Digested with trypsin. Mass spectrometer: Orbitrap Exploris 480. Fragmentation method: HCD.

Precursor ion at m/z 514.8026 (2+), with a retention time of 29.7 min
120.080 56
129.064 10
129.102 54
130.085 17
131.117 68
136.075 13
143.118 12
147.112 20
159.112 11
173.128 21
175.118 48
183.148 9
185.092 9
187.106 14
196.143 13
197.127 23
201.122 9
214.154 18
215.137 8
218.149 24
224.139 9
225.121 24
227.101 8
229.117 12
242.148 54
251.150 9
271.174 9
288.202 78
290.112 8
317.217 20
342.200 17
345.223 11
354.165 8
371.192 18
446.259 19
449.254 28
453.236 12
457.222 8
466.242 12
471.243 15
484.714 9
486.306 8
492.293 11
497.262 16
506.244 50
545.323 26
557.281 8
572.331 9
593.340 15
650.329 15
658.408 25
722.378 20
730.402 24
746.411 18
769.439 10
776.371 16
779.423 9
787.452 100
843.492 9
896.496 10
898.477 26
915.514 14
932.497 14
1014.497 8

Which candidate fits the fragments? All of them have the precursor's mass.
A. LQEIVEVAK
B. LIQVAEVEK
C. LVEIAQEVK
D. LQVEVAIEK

The answer is A. Per candidate, the matched b and y ions number 10 for A, 2 for B, 3 for C and 4 for D.

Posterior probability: 0.99
Peak identities: 129.102: y1-18, 130.085: y1-17, 147.112: y1, 201.122: y2-17, 214.154: a2, 218.149: y2, 224.139: b2-18, 225.121: b2-17, 242.148: b2, 317.217: y3, 342.200: internal-EIV, 354.165: b3-17, 371.192: b3, 446.259: y4, 449.254: y8-18(2+), 471.243: internal-EIVE, 545.323: y5, 658.408: y6, 769.439: y7-18, 787.452: y7, 898.477: y8-17, 915.514: y8